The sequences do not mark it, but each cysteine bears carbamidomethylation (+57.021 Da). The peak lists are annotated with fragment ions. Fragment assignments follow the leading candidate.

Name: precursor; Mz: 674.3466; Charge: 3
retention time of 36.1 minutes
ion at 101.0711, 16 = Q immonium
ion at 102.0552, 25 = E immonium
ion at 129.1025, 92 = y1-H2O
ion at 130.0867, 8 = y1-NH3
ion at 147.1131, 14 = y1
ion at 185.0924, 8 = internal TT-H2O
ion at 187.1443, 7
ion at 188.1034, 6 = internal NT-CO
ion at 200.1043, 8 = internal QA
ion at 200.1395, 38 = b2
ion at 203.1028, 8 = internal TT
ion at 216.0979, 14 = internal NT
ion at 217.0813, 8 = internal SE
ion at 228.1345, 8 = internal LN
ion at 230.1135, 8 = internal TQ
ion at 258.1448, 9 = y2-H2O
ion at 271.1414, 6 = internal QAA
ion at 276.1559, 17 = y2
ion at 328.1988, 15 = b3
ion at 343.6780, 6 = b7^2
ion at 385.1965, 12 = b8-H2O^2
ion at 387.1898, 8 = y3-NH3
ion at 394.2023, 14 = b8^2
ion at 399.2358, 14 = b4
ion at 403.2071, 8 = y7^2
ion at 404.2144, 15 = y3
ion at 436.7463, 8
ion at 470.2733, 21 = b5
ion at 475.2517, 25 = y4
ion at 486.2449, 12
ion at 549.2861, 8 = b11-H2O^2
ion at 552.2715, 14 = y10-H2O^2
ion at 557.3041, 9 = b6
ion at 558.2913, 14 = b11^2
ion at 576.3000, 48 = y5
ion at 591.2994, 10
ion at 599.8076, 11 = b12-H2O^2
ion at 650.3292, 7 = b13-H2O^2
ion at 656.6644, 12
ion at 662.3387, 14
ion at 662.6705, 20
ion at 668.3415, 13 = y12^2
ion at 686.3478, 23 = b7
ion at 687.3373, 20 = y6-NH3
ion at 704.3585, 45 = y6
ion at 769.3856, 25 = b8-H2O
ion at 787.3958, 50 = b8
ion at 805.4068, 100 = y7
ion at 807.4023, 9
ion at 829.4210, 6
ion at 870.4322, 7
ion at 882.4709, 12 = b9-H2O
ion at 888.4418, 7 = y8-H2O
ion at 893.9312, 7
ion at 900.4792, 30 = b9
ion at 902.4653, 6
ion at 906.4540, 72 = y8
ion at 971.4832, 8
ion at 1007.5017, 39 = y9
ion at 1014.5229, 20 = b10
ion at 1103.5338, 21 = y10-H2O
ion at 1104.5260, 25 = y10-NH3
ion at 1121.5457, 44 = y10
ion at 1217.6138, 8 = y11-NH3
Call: AKQAASETLNTTTQTAQEK 0.99
Formula: C82H141N25O34; Precursor mass error: +5.3 ppm; Intensity explained: 90%; Bond coverage: 17 of 18; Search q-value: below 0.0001

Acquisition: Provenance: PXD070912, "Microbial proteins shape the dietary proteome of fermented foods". Sample details: material: tempeh; extract: SDS lysate, S-Trap tryptic peptides. For digestion, trypsin was used. Acquisition: HCD on Orbitrap Exploris 480.